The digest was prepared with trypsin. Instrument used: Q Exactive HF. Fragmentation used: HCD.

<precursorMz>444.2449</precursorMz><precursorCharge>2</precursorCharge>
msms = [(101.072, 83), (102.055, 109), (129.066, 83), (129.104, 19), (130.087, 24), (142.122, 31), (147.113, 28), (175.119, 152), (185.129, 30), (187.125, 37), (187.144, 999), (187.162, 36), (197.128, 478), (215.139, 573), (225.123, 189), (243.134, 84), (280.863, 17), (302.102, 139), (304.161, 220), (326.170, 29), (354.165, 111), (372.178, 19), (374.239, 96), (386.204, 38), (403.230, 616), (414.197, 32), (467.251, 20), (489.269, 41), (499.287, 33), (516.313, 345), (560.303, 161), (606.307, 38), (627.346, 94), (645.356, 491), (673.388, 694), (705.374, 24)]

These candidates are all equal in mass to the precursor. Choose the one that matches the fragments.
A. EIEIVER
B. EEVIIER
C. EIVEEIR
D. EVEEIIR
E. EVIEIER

Answer: A (EIEIVER).

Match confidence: firm, 99%
Interpreted peaks: a1 at 102.055, y1 at 175.119, a2 at 215.139, b2-18 at 225.123, b2 at 243.134, y2 at 304.161, b3-18 at 354.165, b3 at 372.178, y3-17 at 386.204, y3 at 403.230, b4-18 at 467.251, y4-17 at 499.287, y4 at 516.313, y5-18 at 627.346, y5 at 645.356
Apparently also in the isolation window: TIIADGGIK [z=2] - y1 at 147.113, y4 at 374.239, y5 at 489.269, y6 at 560.303, y7 at 673.388